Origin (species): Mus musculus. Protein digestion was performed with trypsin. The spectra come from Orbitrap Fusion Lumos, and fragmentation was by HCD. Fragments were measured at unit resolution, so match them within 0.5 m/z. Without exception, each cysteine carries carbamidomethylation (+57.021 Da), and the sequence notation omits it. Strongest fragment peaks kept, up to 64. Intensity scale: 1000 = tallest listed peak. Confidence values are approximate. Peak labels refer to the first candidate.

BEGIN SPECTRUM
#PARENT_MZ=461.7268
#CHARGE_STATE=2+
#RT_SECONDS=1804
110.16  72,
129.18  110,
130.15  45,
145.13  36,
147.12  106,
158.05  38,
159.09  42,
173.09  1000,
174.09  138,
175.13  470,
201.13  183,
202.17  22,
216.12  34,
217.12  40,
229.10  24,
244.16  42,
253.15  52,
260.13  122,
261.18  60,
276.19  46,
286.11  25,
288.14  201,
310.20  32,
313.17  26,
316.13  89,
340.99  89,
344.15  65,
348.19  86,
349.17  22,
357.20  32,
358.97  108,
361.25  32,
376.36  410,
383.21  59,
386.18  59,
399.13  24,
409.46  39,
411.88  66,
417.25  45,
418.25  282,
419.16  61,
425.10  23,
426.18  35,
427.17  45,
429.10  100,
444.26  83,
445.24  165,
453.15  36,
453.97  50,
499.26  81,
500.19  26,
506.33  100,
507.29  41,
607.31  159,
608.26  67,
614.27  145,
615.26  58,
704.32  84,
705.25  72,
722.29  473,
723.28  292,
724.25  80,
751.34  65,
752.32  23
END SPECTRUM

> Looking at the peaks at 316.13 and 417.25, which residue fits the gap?
The match is threonine (T): gap 101.12, residue mass 101.05.

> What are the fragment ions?
129.18 = y1-H2O, 147.12 = y1, 173.09 = a2, 201.13 = b2, 244.16 = y2-NH3, 261.18 = y2, 288.14 = a3, 316.13 = b3, 348.19 = y3, 399.13 = b4-H2O, 417.25 = b4, 418.25 = y8²⁺, 506.33 = y5, 507.29 = y5 M+1, 607.31 = y6, 608.26 = y6 M+1, 704.32 = y7-H2O, 722.29 = y7

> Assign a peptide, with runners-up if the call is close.
SLDTSASNK
Probability correct: 99%

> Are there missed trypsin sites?
None were missed.

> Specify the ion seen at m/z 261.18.
What appears at m/z 261.18 is y2, namely the last 2 residues (NK), charge 1+.

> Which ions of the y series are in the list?
y1, y2, y3, y5, y6, y7 and y8.

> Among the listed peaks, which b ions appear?
b2, b3 and b4.